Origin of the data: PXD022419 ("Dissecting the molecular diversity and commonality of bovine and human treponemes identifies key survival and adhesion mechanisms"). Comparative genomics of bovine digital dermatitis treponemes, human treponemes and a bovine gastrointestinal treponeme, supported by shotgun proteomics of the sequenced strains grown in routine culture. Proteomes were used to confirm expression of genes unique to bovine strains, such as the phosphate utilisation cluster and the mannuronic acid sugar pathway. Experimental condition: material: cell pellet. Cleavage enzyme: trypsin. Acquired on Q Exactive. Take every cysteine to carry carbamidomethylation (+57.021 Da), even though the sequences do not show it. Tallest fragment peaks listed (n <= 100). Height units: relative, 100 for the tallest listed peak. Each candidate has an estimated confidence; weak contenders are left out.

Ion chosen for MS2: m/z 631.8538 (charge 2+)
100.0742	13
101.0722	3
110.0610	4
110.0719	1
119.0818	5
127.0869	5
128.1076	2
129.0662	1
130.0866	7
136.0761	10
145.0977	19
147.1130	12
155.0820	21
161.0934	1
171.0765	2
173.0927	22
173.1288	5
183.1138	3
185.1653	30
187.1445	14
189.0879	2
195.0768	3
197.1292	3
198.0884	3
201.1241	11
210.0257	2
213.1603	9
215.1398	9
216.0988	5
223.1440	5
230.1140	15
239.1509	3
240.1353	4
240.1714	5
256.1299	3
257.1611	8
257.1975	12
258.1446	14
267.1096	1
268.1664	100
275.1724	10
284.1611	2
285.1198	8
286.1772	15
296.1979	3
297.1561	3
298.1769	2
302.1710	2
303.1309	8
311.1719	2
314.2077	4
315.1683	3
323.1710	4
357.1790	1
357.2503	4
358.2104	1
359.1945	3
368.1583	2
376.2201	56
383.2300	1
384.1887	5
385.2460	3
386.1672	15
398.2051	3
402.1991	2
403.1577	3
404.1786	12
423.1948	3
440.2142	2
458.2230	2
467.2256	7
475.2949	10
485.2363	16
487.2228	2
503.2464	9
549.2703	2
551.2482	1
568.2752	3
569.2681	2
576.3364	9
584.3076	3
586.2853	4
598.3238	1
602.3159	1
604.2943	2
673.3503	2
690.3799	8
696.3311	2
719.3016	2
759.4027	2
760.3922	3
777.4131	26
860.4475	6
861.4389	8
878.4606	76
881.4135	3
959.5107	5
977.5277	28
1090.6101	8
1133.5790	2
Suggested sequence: ATLVTSNTVTQK
Confidence in the match: tentative
Other possibilities: ATIVTSNTVTQK (tentative)
Observed mass: 1261.693 Da
Interpreted peaks (best match): 147.1130 (y1) | 275.1724 (y2) | 376.2201 (y3) | 576.3364 (y5) | 690.3799 (y6) | 777.4131 (y7) | 878.4606 (y8) | 977.5277 (y9) | 1090.6101 (y10) | 173.0927 (b2) | 286.1772 (b3) | 385.2460 (b4) | 130.0866 (y1-NH3) | 257.1611 (y2-H2O) | 258.1446 (y2-NH3) | 358.2104 (y3-H2O) | 359.1945 (y3-NH3) | 673.3503 (y6-NH3) | 759.4027 (y7-H2O) | 760.3922 (y7-NH3) | 860.4475 (y8-H2O) | 861.4389 (y8-NH3) | 959.5107 (y9-H2O) | 155.0820 (b2-H2O) | 268.1664 (b3-H2O) | 145.0977 (a2) | 357.2503 (a4) | 161.0934 (internal TS-CO) | 171.0765 (internal TS-H2O) | 173.1288 (internal VT-CO) | 183.1138 (internal VT-H2O) | 185.1653 (internal LV-CO) | 187.1445 (internal TL-CO) | 189.0879 (internal TS) | 197.1292 (internal TL-H2O) | 198.0884 (internal NT-H2O) | 201.1241 (internal VT) | 213.1603 (internal LV) | 215.1398 (internal TL) | 216.0988 (internal NT) | 230.1140 (internal TQ) | 284.1611 (internal TVT-H2O) | 285.1198 (internal TSN-H2O) | 296.1979 (internal TLV-H2O) | 297.1561 (internal NTV-H2O) | 302.1710 (internal TVT) | 303.1309 (internal TSN) | 314.2077 (internal TLV) | 315.1683 (internal NTV) | 402.1991 (internal VTSN) | 404.1786 (internal TSNT) | 101.0722 (immonium Q)